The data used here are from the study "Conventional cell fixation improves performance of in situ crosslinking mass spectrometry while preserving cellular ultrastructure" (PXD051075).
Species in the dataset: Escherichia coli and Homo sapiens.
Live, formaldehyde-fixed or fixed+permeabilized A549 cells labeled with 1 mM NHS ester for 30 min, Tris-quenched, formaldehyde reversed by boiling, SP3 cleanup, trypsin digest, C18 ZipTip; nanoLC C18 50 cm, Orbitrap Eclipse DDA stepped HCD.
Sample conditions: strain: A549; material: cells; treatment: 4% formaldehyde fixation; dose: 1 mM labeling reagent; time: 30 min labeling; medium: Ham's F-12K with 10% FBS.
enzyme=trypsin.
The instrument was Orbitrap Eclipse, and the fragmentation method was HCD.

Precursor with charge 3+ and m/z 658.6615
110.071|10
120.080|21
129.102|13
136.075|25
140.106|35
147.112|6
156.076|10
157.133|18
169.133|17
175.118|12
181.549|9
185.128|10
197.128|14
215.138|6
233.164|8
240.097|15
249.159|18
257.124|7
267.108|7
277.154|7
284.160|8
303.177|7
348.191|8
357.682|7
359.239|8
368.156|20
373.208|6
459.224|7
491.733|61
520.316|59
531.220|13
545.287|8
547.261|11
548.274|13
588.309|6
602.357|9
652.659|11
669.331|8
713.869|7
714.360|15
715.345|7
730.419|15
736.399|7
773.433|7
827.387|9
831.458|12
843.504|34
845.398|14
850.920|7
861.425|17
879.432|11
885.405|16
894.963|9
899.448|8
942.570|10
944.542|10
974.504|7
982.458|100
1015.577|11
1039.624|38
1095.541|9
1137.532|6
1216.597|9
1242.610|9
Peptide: QQQYK[Propionyl]FLPSELRDEH (probable, 90%)
Modified residues: propionylation on K5
Monoisotopic mass: 1972.9643 Da
Mass error: -0.8 ppm
Intensity explained: 48%
Backbone bonds with an ion: 8 of 14
Neutral mass: 1972.963 Da
Peak assignments: 110.071 is H immonium; 120.080 is F immonium; 136.075 is Y immonium; 156.076 is y1; 240.097 is b2-NH3; 257.124 is b2; 267.108 is y2-H2O; 348.191 is int. YK[Propionyl]; 357.682 is b5-H2O(2+); 368.156 is b3-NH3; 491.733 is y8(2+); 531.220 is b4-NH3; 545.287 is b8(2+); 548.274 is y9(2+); 652.659 is p-H2O(3+); 669.331 is y5; 713.869 is y11(2+); 714.360 is b5-H2O; 715.345 is b5-NH3; 850.920 is y13-NH3(2+); 861.425 is b6-H2O; 879.432 is b6; 885.405 is y7; 974.504 is b7-H2O; 982.458 is y8; 1095.541 is y9; 1242.610 is y10